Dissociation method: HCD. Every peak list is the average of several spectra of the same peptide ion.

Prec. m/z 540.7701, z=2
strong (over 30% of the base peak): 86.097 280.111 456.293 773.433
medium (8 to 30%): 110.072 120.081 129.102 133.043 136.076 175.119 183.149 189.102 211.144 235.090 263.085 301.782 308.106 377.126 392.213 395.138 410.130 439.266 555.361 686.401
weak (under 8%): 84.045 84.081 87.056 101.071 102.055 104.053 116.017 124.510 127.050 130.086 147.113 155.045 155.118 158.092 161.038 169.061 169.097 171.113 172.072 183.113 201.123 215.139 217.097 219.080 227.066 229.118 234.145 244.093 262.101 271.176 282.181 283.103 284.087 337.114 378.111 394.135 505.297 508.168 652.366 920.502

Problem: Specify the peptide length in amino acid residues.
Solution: It has 9 residues.

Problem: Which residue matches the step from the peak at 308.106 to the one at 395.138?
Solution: Subtraction gives 87.032, which matches the residue mass of serine (S) (87.032).

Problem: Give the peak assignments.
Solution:
mz,ion
175.119,y(1)
456.293,y(4)
555.361,y(5)
686.401,y(6)
773.433,y(7)
920.502,y(8)
308.106,b(2)
395.138,b(3)
158.092,y(1)-NH3
271.176,y(2)-NH3
439.266,y(4)-NH3
377.126,b(3)-H2O
508.168,b(4)-H2O
133.043,a(1)
280.111,a(2)
169.097,internal PA
219.080,internal SM
282.181,internal PAI
86.097,imm(L/I)
104.053,imm(M)
120.081,imm(F)

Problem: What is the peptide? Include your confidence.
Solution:
  C[+57.0215]FSMVPAIR - 0.99

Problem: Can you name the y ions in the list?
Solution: y1, y4, y5, y6, y7 and y8.